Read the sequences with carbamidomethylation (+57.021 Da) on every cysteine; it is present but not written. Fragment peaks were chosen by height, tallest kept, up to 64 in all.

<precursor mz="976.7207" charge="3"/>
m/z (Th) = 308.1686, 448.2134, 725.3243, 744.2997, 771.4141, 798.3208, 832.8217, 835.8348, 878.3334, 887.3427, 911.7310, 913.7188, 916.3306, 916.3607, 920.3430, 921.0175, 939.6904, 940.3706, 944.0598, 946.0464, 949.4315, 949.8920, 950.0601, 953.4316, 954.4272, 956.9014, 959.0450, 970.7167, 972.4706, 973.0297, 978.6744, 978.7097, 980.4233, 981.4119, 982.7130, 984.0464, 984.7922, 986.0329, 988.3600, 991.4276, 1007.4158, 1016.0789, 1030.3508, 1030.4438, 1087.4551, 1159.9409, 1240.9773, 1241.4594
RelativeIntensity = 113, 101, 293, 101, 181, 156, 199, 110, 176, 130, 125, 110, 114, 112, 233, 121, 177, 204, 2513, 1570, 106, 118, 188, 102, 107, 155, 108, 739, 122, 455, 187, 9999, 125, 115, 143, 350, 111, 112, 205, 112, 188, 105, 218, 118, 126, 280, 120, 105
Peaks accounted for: y3 448.21, y5 725.32, y7 953.43, y15^2+ 949.89, y16^2+ 1007.42, b3 308.17, b9 1030.35, b17^2+ 988.36, b21^2+ 1240.98, precursor-H3PO4^3+ 944.06, precursor-H2O^3+ 970.72, y7 isotope 954.43
Possible identities:
- IGHHS(ph)TSDDSSAYRS(ph)VDEVNYWDK [speculative]
- IGHHSTS(ph)DDSSAYRS(ph)VDEVNYWDK [speculative]
- IGHHS(ph)TSDDS(ph)SAYRSVDEVNYWDK [speculative]
- IGHHS(ph)TSDDSS(ph)AYRSVDEVNYWDK [speculative]
The peaks do not settle the modification site.
Measured neutral mass: 2927.140 Da

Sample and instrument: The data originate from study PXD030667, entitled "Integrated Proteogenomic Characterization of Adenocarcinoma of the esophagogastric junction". Taxon: Homo sapiens. Tissue ground in liquid nitrogen, Triton X-100 lysis, TCA precipitation, trypsin digestion; IMAC phosphopeptide enrichment for phosphoproteome; nanoElute nanoLC on 25 cm C18 column, timsTOF Pro in PASEF mode. The digest was prepared with trypsin.